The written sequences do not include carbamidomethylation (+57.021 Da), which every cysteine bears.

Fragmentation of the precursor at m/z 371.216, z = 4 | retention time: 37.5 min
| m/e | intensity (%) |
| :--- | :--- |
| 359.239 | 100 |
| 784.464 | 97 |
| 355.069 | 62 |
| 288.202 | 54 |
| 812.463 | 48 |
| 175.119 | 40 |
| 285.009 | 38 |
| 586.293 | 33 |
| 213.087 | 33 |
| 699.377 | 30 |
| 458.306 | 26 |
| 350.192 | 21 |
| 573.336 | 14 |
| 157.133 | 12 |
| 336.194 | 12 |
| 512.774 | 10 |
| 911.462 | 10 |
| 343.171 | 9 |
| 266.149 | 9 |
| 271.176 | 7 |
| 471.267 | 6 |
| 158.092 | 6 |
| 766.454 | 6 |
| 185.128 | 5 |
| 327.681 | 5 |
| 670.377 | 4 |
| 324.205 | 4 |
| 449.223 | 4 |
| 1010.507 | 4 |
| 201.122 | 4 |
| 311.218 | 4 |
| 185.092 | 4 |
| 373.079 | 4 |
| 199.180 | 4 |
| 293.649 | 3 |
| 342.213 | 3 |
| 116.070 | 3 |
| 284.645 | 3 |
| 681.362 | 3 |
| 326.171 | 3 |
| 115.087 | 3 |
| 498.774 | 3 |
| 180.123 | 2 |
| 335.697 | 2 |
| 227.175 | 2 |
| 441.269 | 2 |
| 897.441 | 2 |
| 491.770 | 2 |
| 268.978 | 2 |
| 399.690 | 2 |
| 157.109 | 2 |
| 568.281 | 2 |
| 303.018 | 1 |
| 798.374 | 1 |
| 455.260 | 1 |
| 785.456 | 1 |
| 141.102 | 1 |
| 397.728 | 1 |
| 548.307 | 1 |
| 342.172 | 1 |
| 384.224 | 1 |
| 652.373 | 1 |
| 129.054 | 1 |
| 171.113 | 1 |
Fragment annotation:
mz,ion
175.12,y1 +R
288.20,y2 +I
359.24,y3 +A
180.12,y3 2+
458.31,y4 +V
573.34,y5 +D
335.70,y6 2+ +P
343.17,b3 +RAD
471.27,b4 +K
586.29,b5 +D
293.65,b5 2+
699.38,b6 +I
350.19,b6 2+
812.46,b7 +I
455.26,b8 2+ +P
512.77,b9 2+ +D
157.11,y1-H2O
158.09,y1-NH3
271.18,y2-NH3
342.21,y3-NH3
652.37,y6-H2O
568.28,b5-H2O
284.65,b5-H2O 2+
681.36,b6-H2O
397.73,b7-H2O 2+
784.46,a7
157.13,internal-AI-CO
171.11,internal-VA
185.09,internal-PD-CO
185.13,internal-AI
199.18,internal-II-CO
213.09,internal-PD
227.18,internal-II
326.17,internal-IPD
Leading candidate: RADKDIIPDVAIR
Confidence in the match: secure
Chemical formula: C64H112N20O20; Monoisotopic mass: 1480.8362 Da; Bond coverage: 10 of 12; Protein: Uncharacterized protein (SMACR_08053, A0A8S8ZTF9); Species: Sordaria macrospora

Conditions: The sample originates from Sordaria macrospora. Sample details: strain: R19027 (wild type); genotype: wild type; genome: PRJNA391581; material: mycelium; time: 7 days; medium: BMM liquid medium; method: trypsin digestion, pH 8. Proteolysis was carried out with trypsin.